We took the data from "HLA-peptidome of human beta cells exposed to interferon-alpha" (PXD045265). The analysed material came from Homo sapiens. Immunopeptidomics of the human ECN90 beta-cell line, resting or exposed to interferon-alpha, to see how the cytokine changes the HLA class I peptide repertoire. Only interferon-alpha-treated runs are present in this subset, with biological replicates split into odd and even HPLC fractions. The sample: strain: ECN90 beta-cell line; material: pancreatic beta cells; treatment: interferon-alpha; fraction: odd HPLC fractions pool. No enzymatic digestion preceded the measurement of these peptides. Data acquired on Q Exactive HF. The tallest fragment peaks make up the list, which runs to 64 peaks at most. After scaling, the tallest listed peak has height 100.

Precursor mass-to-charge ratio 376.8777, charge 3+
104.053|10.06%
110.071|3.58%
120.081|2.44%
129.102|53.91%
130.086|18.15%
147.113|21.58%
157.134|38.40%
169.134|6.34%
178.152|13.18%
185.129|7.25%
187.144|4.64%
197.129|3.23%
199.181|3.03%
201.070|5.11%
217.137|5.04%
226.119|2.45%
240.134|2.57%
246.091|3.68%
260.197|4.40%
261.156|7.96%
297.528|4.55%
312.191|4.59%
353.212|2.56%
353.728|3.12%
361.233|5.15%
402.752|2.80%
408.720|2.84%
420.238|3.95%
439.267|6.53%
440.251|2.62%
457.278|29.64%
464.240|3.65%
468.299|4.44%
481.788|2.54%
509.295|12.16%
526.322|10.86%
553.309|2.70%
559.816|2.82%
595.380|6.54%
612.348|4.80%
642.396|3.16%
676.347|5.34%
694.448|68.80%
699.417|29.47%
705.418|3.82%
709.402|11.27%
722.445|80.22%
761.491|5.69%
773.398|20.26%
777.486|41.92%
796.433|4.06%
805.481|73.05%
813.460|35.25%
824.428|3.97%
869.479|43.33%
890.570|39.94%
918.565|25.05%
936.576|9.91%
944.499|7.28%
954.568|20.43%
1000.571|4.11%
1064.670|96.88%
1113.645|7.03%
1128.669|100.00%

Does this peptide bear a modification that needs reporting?
No reportable modification.

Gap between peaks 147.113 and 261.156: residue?
The peaks are 114.043 apart, matching asparagine (N) with residue mass 114.043.

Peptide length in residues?
A total of 11 residues.

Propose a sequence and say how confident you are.
1. AIMNGGKPVNK, 99%

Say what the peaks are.
y1 = 147.113 | y2 = 261.156 | y4 = 457.278 | y6 = 642.396 | y7 = 699.417 | y8 = 813.460 | y9 = 944.499 | b2 = 185.129 | y1-H2O = 129.102 | y1-NH3 = 130.086 | y4-H2O = 439.267 | y4-NH3 = 440.251 | y8-NH3 = 796.433 | y9-NH3++ = 464.240 | a2 = 157.134 | M immonium = 104.053

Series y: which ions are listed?
y1, y2, y4, y6, y7, y8 and y9.

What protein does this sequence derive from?
Fibroblast growth factor 14 (FGF14, Q92915), residues 233 to 243.

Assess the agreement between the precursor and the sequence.
The calculated m/z equals 376.8780; accordingly, the error equals -0.7 ppm.